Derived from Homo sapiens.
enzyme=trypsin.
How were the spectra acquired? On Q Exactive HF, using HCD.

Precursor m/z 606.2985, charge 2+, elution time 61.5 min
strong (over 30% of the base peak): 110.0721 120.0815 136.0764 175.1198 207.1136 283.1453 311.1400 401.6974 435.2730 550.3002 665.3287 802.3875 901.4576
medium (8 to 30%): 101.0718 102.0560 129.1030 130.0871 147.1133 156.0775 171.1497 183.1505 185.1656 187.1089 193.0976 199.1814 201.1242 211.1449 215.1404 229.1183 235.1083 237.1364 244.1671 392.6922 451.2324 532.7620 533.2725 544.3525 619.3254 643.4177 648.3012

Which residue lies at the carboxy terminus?
That is arginine (R).

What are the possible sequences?
  FYVHN(deam)DIFR: near certain, 99%

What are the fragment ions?
110.07,imm. H
120.08,imm. F
136.08,imm. Y
175.12,y1
201.12,internal DI-CO
229.12,internal DI
237.14,internal VH
283.15,a2
311.14,b2
392.69,y6-H2O^2
401.70,y6^2
435.27,y3
451.23,y7^2
532.76,y8^2
533.27,y4-NH3
550.30,y4
648.30,y5-NH3
665.33,y5
802.39,y6
901.46,y7